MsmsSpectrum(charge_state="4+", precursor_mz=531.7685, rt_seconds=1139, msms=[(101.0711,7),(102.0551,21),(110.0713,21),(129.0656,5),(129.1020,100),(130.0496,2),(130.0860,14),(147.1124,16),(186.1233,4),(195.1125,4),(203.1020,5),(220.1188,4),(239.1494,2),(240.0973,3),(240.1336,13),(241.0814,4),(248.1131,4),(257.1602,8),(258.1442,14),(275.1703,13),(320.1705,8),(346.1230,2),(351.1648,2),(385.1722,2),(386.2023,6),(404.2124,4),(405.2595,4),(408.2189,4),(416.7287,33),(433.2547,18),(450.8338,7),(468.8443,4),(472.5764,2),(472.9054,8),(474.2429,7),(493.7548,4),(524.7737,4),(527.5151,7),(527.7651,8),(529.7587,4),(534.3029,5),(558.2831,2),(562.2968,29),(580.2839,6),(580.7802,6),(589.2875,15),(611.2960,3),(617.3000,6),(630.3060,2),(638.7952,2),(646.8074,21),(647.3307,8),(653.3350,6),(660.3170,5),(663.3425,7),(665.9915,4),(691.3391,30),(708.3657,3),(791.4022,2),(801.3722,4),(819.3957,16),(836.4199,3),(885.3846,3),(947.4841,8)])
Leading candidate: RYLEEQKTEN(+0.98)GKDKEQK (high)
Modified residues: deamidation on N10
Calculated monoisotopic mass: 2123.0495 Da
Explained intensity: 75%
Backbone bonds with an ion: 12 of 16
From protein: Thyroid hormone receptor-associated protein 3 (THRAP3, Q9Y2W1)
Protein positions: 347-363
Taxon: Homo sapiens
Observed mass: 2123.045 Da
Residues the ladder does not order: R1-Y2, E9-N10, G11-K12, D13-K14
Ions assigned: 147.1124 [y1], 275.1703 [y2], 404.2124 [y3], 647.3307 [y5], 416.7287 [y7++], 653.3350 [y11++], 320.1705 [b2], 433.2547 [b3], 562.2968 [b4], 691.3391 [b5], 819.3957 [b6], 947.4841 [b7], 524.7737 [b8++], 646.8074 [b10++], 617.3000 [b15+++], 129.1020 [y1-H2O], 130.0860 [y1-NH3], 257.1602 [y2-H2O], 258.1442 [y2-NH3], 386.2023 [y3-H2O], 630.3060 [y5-NH3], 408.2189 [y7-NH3++], 529.7587 [y9-H2O++], 580.2839 [b9-H2O++], 580.7802 [b9-NH3++], 405.2595 [a3], 534.3029 [a4], 663.3425 [a5], 791.4022 [a6], 527.5151 [precursor-NH3++++], 186.1233 [GK internal], 346.1230 [TEN(+0.98) internal], 101.0711 [imm(Q)], 102.0551 [imm(E)], 527.7651 [precursor-NH3++++ 13C]

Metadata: Organism of origin: Homo sapiens. Recorded for this sample: method: strong cation exchange fractionation; extract: strong cation exchange peptide fraction; fraction: SCX fraction X. The peptides come from proteins digested with trypsin. Fragmentation mode: HCD.